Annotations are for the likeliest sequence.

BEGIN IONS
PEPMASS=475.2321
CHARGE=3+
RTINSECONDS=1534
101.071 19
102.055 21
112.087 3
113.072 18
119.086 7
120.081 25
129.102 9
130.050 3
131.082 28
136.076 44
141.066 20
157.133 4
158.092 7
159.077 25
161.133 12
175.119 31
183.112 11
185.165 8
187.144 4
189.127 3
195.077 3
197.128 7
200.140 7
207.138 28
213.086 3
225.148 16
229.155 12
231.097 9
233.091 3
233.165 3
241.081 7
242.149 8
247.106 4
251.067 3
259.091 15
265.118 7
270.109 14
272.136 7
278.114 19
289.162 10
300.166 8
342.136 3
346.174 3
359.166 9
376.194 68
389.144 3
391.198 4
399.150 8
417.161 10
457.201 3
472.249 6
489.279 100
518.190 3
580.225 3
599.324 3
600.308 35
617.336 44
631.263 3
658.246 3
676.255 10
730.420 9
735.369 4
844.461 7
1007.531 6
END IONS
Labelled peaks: 175.119 is y1 +R | 289.162 is y2 +N | 376.194 is y3 +S | 489.279 is y4 +L | 617.336 is y5 +Q | 730.420 is y6 +L | 844.461 is y7 +N | 1007.531 is y8 +Y | 159.077 is b2 +GT | 417.161 is b4 +EE | 580.225 is b5 +Y | 158.092 is y1-NH3 | 272.136 is y2-NH3 | 359.166 is y3-NH3 | 472.249 is y4-NH3 | 599.324 is y5-H2O | 600.308 is y5-NH3 | 300.166 is y5-H2O²⁺ | 141.066 is b2-H2O | 270.109 is b3-H2O | 399.150 is b4-H2O | 676.255 is b6-H2O | 131.082 is a2 | 213.086 is TE-H2O internal | 231.097 is TE internal | 241.081 is EE-H2O internal | 242.149 is LQ internal | 259.091 is EE internal | 278.114 is YN internal | 391.198 is YNL internal | 101.071 is imm. Q | 102.055 is imm. E | 112.087 is imm. R-NH3 | 136.076 is imm. Y
Ranking:
1. GTEEYNLQLSNR (confidence 0.99)
Molecular formula: C59H94N18O23
Mass error: +0.4 ppm
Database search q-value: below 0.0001
Observed mass: 1422.674 Da

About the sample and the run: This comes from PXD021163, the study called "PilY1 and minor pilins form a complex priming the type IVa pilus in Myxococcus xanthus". Biological source: Myxococcus xanthus DK 1622. Protein cleavage by trypsin. MS instrument: Q Exactive.